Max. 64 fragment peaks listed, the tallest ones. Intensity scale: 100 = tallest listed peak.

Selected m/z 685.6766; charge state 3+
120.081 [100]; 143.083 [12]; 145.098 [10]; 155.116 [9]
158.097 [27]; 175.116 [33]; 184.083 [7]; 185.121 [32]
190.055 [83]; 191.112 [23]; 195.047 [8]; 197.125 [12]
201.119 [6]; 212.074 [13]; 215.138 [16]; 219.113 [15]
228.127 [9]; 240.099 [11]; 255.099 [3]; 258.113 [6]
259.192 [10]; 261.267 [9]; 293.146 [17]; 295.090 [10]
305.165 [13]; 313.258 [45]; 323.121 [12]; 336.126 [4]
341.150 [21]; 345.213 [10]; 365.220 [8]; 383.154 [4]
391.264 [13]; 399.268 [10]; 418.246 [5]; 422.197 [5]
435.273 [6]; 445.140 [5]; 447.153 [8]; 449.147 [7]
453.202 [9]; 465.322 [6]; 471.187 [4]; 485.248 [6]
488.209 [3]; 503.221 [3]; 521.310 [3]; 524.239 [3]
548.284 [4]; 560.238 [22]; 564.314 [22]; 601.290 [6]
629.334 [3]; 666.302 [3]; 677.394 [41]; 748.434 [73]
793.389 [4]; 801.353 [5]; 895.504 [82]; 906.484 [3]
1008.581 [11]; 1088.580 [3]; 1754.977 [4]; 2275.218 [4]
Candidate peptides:
1. [Acetyl]-M[Oxidation]EQLSTANNLFALELFR [0.99]
Calculated monoisotopic mass: 2054.0143 Da | Error: -3.1 ppm | Share of listed intensity explained: 53% | Residues the ladder does not order: E2-Q3, S5-N9, L15-F16
Annotation:
ion	m/z
immonium F	120.081
b1	190.055
y7	895.504
y6	748.434
y5	677.394
y1	175.116
b4	560.238
y4	564.314
int. FA	219.113
y2-NH3	305.165
y8	1008.581
b3	447.153
y3	435.273
b7-H2O	801.353
y3-NH3	418.246
b3-CH4SO	383.154
b2-CH4SO	255.099

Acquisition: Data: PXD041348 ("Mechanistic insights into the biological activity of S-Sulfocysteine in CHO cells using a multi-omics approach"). Organism: Cricetulus griseus. Recorded for this sample: run type: fraction series; strain: CHO-K1 GS; material: cells; extract: tryptic peptides, high pH reversed-phase fraction; fraction: fraction 3. Digestion: trypsin. Instrument used: timsTOF Pro.